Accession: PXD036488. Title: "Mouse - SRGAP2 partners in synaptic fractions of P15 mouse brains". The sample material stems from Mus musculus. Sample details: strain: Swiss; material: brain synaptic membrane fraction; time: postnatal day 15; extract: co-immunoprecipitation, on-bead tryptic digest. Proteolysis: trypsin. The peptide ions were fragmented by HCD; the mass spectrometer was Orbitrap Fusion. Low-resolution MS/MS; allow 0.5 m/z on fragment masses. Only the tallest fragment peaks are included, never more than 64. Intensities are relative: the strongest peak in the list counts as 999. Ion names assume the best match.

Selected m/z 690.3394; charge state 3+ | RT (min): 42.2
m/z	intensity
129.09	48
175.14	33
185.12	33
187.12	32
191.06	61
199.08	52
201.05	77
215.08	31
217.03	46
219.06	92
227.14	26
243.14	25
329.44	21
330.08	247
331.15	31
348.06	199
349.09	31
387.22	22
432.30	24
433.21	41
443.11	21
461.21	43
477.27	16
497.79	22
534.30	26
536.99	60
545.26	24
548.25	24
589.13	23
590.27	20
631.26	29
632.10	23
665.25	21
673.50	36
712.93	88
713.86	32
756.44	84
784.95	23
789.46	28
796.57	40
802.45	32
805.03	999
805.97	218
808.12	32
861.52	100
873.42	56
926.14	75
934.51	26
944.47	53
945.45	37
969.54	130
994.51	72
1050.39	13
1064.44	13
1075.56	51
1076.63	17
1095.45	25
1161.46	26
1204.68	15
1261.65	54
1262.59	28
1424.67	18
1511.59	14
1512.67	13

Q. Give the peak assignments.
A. {"805.03": "y14++", "330.08": "b3-H2O", "348.06": "b3", "969.54": "y17++", "861.52": "y15++", "219.06": "b2", "712.93": "y12++", "756.44": "y13++", "201.05": "b2-H2O", "926.14": "y16++", "994.51": "b9", "191.06": "a2", "873.42": "y7", "1261.65": "y11", "944.47": "y8", "1075.56": "y9", "461.21": "b4", "945.45": "y8 M+1", "673.50": "y5", "175.14": "y1", "802.45": "y6", "631.26": "y11++", "1262.59": "y11 M+1", "545.26": "y4", "432.30": "y3", "497.79": "b9++", "443.11": "b4-H2O", "1424.67": "y12", "1076.63": "y9 M+1", "1204.68": "y10"}

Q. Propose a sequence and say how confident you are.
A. MSELPSYGEMAAEKLKER
Estimated confidence: 99%

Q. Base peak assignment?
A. The ion y14++ accounts for m/z 805.03: the last 14 residues (PSYGEMAAEKLKER), charge 2+.

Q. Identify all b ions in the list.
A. b2, b3, b4 and b9.